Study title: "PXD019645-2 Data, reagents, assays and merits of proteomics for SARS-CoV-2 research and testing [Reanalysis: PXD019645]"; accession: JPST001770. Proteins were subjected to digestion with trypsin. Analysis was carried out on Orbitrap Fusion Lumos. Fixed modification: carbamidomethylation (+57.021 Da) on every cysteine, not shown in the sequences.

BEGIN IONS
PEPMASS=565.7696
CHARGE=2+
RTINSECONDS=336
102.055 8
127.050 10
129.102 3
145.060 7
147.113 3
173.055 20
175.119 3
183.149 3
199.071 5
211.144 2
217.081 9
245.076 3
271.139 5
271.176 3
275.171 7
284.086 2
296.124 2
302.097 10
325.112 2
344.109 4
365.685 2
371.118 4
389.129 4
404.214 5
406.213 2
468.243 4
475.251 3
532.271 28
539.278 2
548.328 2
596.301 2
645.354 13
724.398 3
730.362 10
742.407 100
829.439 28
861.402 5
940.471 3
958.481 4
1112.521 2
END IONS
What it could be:
  GDESPLGAEGAK (0.99)
Modifications: none; Chemical formula: C46H75N13O20; Monoisotopic mass: 1129.5251 Da; Share of listed intensity explained: 84%; Bonds covered: 9 of 11; Measured neutral mass: 1129.525 Da
Assignments: imm. E at 102.06; y1-H2O at 129.10; a2 at 145.06; y1 at 147.11; b2 at 173.06; internal PL-CO at 183.15; internal ES-H2O at 199.07; internal PL at 211.14; internal ES at 217.08; internal DE at 245.08; y3 at 275.17; b3-H2O at 284.09; b3 at 302.10; b4-H2O at 371.12; b4 at 389.13; y4 at 404.21; y9-H2O++ at 406.21; internal PLGAE at 468.24; y5 at 475.25; y6 at 532.27; y7 at 645.35; y8-H2O at 724.40; y8 at 742.41; y9 at 829.44; y10-H2O at 940.47; y10 at 958.48